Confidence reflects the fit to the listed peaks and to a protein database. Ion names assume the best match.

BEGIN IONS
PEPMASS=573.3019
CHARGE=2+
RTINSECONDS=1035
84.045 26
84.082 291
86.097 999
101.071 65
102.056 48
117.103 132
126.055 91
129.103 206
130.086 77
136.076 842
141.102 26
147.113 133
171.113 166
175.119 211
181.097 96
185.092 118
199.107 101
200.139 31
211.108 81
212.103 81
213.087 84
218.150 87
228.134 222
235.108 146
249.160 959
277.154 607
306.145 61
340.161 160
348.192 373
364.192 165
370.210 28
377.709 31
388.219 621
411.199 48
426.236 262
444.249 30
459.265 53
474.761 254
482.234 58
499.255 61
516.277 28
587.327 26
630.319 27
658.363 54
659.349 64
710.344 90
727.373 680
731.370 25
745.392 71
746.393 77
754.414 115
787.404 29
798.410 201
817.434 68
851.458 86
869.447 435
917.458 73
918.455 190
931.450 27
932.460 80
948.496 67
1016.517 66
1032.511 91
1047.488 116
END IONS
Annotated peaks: 84.045 imm(Q-NH3); 84.082 imm(K-NH3); 86.097 imm(L/I); 101.071 imm(Q); 129.103 y1-H2O; 130.086 y1-NH3; 136.076 imm(Y); 147.113 y1; 212.103 int PN; 235.108 int YA; 249.160 a2; 277.154 b2; 306.145 int YAA; 340.161 int PNQ; 348.192 b3; 364.192 y7^2+; 370.210 y4-H2O; 388.219 y4; 411.199 int APNQ; 499.255 y5-NH3; 516.277 b5; 630.319 b6; 710.344 y7-NH3; 727.373 y7; 798.410 y8; 869.447 y9; 1032.511 y10
Rank 1: IYAAPNQPGSK
Reliability: 0.99
Monoisotopic mass: 1144.5877 Da
Bond coverage: 8 of 10
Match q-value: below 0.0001
Taxon: Myxococcus xanthus
Order taken from the database: P8-S10
Likely interfering peptide: VQMQAQGQVR, charge 2, m/z 572.80; its peaks: 175.119 y1; 228.134 b2; 459.265 y4; 587.327 y5; 658.363 y6; 917.458 y8

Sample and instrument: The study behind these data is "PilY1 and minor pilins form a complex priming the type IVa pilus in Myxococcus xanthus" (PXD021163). Sample source (organism): Myxococcus xanthus DK 1622. Conditions of this sample: strain: DK1622 derivative. For digestion, trypsin was used. The spectra were recorded on Q Exactive.